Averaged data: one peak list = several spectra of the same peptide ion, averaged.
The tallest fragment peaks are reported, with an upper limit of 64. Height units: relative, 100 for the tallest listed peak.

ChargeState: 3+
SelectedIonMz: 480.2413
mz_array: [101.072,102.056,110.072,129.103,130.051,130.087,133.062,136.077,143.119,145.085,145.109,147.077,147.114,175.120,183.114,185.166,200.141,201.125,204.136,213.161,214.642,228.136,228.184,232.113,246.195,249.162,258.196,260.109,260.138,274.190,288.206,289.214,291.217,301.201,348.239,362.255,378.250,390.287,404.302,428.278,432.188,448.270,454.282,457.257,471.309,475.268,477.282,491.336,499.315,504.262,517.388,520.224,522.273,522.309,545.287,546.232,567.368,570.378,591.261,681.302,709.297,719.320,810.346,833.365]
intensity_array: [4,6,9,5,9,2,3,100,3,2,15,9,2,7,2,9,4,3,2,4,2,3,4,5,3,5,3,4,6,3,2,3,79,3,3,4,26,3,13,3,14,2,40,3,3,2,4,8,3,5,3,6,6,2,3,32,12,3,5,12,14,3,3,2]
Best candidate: [iTRAQ4plex]-DGDNYYIYK[iTRAQ4plex]
Conf.: almost certain
Mods: an iTRAQ 4-plex tag on the N-terminus and an iTRAQ 4-plex tag on K9 | Bonds covered: 7 of 8 | Order not shown by the fragments: G2-D3
Labelled peaks:
y1: 291.22
y2: 454.28
y3: 567.37
b1: 260.14
b3: 432.19
b4: 546.23
b5: 709.30
y1-NH3: 274.19
a5: 681.30
imm. Y: 136.08
whole tag: 145.11

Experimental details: The sample is from Plasmodium falciparum. Fragmentation technique: HCD.